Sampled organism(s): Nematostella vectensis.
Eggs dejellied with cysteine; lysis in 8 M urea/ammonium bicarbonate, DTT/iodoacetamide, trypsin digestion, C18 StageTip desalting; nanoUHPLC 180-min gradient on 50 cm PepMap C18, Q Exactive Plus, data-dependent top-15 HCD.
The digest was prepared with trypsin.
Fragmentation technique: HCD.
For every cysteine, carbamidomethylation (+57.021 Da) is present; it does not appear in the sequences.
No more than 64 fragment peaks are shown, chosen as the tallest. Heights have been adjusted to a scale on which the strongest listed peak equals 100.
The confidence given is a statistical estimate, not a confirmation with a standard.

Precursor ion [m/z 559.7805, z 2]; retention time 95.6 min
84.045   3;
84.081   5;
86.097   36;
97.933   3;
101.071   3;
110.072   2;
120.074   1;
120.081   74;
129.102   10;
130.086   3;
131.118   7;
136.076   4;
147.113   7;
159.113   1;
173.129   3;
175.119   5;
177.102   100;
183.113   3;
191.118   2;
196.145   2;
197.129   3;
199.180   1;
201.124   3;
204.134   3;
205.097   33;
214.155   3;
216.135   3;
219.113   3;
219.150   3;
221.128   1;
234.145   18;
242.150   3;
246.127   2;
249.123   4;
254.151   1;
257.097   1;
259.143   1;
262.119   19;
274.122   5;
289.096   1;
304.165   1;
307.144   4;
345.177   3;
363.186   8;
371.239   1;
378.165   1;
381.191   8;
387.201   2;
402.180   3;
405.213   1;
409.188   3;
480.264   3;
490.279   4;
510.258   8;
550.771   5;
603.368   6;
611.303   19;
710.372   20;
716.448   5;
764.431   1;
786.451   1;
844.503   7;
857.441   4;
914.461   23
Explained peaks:
- y1 +K, 147.11
- y2 +S, 234.15
- y3 +E, 363.19
- y4 +F, 510.26
- y5 +T, 611.30
- y6 +V, 710.37
- y7 +F, 857.44
- y8 +G, 914.46
- b2 +GF, 205.10
- b3 +G, 262.12
- b4 +F, 409.19
- y1-H2O, 129.10
- y1-NH3, 130.09
- y2-H2O, 216.14
- y3-H2O, 345.18
- a2, 177.10
- a4, 381.19
- p-H2O^2, 550.77
- VT-CO internal, 173.13
- VT-H2O internal, 183.11
- VT internal, 201.12
- TF-CO internal, 221.13
- TF internal, 249.12
- GFV internal, 304.17
- TFE internal, 378.17
- GFVT internal, 405.21
- immonium E-H2O, 84.05
- immonium K-NH3, 84.08
- immonium F, 120.08
Peptide candidates:
1) GFGFVTFESK, 99%
Mods: none
Precursor mass error: +1.8 ppm
Stretches of unproven order: G1-F2